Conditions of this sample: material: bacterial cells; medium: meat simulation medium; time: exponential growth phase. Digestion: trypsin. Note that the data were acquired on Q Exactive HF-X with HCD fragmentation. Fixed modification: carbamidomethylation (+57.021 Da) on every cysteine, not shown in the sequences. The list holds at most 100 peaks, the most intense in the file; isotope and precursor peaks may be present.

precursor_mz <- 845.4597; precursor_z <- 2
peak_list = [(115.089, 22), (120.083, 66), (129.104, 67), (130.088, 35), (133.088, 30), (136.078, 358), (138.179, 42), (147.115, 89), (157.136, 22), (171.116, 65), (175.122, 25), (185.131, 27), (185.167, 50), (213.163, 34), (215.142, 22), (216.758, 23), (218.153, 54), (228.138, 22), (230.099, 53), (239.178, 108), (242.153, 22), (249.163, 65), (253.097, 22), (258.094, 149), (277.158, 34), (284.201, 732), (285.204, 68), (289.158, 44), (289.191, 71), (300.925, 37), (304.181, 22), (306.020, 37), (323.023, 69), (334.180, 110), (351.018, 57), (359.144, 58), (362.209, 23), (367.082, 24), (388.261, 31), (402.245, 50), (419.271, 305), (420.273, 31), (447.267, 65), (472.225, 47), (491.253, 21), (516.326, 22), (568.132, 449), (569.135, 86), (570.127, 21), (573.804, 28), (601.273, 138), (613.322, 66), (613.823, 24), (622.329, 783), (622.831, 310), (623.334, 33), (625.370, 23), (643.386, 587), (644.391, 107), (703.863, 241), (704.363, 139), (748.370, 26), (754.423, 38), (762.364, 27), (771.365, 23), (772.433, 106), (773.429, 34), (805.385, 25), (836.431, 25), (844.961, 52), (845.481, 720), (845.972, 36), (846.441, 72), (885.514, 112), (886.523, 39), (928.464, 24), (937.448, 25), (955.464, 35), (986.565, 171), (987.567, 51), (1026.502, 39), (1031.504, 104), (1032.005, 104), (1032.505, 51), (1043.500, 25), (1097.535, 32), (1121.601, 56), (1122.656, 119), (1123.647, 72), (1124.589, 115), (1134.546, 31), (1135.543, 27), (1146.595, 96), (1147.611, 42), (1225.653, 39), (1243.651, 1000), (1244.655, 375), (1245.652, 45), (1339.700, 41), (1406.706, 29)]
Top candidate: LGLYPCTLEPGTVAAK
P(correct): 99%
Precursor mass error: +14.3 ppm | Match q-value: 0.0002 | From protein: CTP synthase (pyrG, A0AAW9JQY5) | Measured neutral mass: 1688.905 Da | Order taken from the database: L1-G2, P10-T12
Ion assignments: y1-H2O = 129.104, y1-NH3 = 130.088, imm(Y) = 136.078, y1 = 147.115, b2 = 171.116, internal-TL = 215.142, y2 = 218.153, internal-PC-CO = 230.099, internal-VAA = 242.153, internal-LY-CO = 249.163, internal-PC = 258.094, internal-LY = 277.158, b3 = 284.201, b3 isotope = 285.204, y3 = 289.191, internal-GLY = 334.180, internal-PCT = 359.144, y4 = 388.261, a4 = 419.271, a4 isotope = 420.273, b4 = 447.267, y11^2 = 573.804, internal-PCTLE = 601.273, y12-H2O^2 = 613.322, y12-H2O^2 isotope = 613.823, y12^2 = 622.329, y12^2 isotope = 622.831, y12^2 2nd isotope = 623.334, y7-H2O = 625.370, y7 = 643.386, y7 isotope = 644.391, y13^2 = 703.863, y13^2 isotope = 704.363, y8-H2O = 754.423, y8 = 772.433, y8 isotope = 773.429, y9 = 885.514, y9 isotope = 886.523, y10 = 986.565, y10 isotope = 987.567, y11 = 1146.595, y12 = 1243.651, y12 isotope = 1244.655, y12 2nd isotope = 1245.652, y13 = 1406.706